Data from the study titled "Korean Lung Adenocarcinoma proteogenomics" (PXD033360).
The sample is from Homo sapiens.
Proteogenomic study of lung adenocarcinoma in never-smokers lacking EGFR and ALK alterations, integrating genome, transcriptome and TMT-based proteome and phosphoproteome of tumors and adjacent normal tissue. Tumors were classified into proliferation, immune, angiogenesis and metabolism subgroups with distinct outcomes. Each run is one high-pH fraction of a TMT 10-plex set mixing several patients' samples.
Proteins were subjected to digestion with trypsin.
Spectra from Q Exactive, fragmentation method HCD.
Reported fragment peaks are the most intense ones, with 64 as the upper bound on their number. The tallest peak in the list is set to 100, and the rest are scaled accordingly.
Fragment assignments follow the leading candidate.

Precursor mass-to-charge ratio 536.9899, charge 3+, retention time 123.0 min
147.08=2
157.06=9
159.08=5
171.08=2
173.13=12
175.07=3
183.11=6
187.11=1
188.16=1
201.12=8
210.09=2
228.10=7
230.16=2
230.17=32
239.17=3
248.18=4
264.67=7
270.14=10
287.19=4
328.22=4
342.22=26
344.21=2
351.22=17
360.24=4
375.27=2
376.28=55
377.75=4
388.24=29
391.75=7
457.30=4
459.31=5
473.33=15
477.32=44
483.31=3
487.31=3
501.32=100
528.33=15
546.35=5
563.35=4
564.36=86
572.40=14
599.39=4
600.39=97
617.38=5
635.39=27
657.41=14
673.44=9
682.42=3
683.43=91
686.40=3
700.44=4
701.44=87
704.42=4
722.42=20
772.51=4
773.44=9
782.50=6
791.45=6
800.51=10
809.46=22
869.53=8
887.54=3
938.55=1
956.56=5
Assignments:
y1 +K[TMT6plex] 376.28
y2 +T 477.32
y2 2+ 239.17
y3 +S 564.36
y4 +A 635.39
y5 +S 722.42
y6 +S 809.46
b1 +[TMT6plex]-G 287.19
b2 +T 388.24
b3 +L 501.32
b4 +V 600.39
b5 +T 701.44
b6 +V 800.51
b7 +S 887.54
y2-H2O 459.31
y2-H2O 2+ 230.16
y3-H2O 546.35
y4-H2O 617.38
y5-H2O 704.42
y6-H2O 791.45
b3-H2O 483.31
b5-H2O 683.43
b6-H2O 782.50
b7-H2O 869.53
b8-H2O 956.56
a2 360.24
a3 473.33
a4 572.40
a5 673.44
a6 772.51
internal-SS-CO 147.08
internal-SS-H2O 157.06
internal-SA 159.08
internal-VT-CO 173.13
internal-SS 175.07
internal-VT-H2O 183.11
internal-VS 187.11
internal-VT 201.12
cleaved tag 230.17
Assignment: [TMT6plex]-GTLVTVSSASTK[TMT6plex]
Certainty: very high
Also possible: none
Mods: a TMT 6/10/11-plex tag on the N-terminus and a TMT 6/10/11-plex tag on K12 | Chemical formula: C64[13C]8H127N15[15N]2O23 | Monoisotopic mass: 1607.9500 Da | Precursor error: -1.3 ppm | Share of listed intensity explained: 84% | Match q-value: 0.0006 | Protein: Immunoglobulin gamma-1 heavy chain (P0DOX5) | Location: 112-123 | Neutral mass: 1607.948 Da